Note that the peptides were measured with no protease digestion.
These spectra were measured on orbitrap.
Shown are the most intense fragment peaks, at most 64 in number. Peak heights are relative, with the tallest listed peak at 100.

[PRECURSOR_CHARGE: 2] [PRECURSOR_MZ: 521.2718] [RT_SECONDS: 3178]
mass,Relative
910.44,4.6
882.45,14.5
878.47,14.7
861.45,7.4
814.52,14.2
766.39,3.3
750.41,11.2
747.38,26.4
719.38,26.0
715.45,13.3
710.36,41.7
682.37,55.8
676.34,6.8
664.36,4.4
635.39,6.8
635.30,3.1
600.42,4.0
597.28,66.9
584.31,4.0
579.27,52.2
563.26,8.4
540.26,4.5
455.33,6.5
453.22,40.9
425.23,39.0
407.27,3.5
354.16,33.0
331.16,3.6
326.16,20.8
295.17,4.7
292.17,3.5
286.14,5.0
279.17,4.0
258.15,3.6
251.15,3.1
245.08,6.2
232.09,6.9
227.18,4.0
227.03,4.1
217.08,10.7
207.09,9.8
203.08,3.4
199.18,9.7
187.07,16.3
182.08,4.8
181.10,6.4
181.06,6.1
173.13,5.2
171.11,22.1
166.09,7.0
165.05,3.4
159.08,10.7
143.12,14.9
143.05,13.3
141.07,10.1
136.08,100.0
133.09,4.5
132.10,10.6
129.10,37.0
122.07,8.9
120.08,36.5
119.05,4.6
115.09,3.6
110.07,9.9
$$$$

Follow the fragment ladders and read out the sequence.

In neutral form, the 2+ precursor at m/z 521.2718 has a mass of 1040.529 Da.

Beginning at water plus a proton (19.018), read the y ions from the C-terminus:
y1 132.10: +113.08 = L/I
y2 295.17: +163.07 = Y
y ion 635.39: +340.22 = a gap that this step does not resolve
y ion 750.41: +115.02 = D
y ion 878.47: +128.06 = Q
What remains between the final y ion and the whole peptide (MH+)? 163.07 = Y

b fragments, read from the N-terminus, starting with one proton (1.007):
b ion 563.26: +562.25 = a gap that this step does not resolve
b ion 676.34: +113.08 = L/I
b ion 747.38: +71.04 = A
b ion 910.44: +163.06 = Y
Going from the last b ion to the whole peptide (MH+ minus water): 113.09 = L/I

Across the two ladders, b 563.26 to the complement of y 635.39: 156.11 = R

Answer: the peptide is YQDRLAYL, with calculated mass 1040.529 Da. Telling L from I takes more than these masses.

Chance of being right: 98%
Interpreted peaks: Imm-Y at 136.08; b(6) at 747.38; a(6) at 719.38; y(7) at 878.47; a(7) at 882.45; y(6) at 750.41; y(1) at 132.10; b(4) at 563.26; y(7)-NH3 at 861.45; y(5) at 635.39; b(5) at 676.34; y(2) at 295.17; b(7) at 910.44